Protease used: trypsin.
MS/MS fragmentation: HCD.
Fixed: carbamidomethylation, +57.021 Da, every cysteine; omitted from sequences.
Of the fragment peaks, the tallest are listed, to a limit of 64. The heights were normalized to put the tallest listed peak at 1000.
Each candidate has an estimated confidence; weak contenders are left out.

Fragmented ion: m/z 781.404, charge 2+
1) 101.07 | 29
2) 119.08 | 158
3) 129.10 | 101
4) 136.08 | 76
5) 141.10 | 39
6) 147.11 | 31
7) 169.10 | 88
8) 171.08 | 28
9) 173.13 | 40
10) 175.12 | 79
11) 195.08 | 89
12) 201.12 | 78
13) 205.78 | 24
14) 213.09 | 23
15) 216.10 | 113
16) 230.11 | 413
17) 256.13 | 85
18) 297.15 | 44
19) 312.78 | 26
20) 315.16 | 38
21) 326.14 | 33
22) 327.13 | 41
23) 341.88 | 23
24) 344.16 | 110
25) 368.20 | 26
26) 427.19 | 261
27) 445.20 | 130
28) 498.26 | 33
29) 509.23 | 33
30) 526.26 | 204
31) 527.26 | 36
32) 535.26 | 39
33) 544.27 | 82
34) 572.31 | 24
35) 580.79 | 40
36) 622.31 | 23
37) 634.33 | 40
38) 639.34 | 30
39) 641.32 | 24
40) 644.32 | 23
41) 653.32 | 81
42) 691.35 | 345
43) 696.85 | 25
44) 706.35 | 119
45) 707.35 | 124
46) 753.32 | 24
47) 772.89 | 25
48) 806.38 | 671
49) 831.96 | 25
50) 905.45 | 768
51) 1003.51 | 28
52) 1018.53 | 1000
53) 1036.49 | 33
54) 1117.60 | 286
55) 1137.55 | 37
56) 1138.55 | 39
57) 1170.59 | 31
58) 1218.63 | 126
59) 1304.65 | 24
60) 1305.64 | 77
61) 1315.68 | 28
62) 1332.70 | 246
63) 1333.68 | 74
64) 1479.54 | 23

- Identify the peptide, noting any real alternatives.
  TQNTVIVN[Deamidated]GVAMASR (firm, 99%)

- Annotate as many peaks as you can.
  175.12  y1
535.26  y5
634.33  y6
691.35  y7
806.38  y8
905.45  y9
1018.53  y10
1117.60  y11
1218.63  y12
1332.70  y13
230.11  b2
344.16  b3
445.20  b4
544.27  b5
213.09  b2-NH3
326.14  b3-H2O
327.13  b3-NH3
427.19  b4-H2O
526.26  b5-H2O
639.34  b6-H2O
772.89  prec-NH3++
173.13  int TV-CO
201.12  int TV
216.10  int NT
297.15  int NTV-H2O
315.16  int NTV
101.07  immonium Q

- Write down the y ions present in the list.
  y1, y5, y6, y7, y8, y9, y10, y11, y12 and y13.

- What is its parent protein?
  Transmembrane protein 176B (TMEM176B, Q3YBM2), residues 2 to 16.

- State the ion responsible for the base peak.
  That's y10 at m/z 1018.53, in other words the last 10 residues (IVNGVAMASR), charge 1+.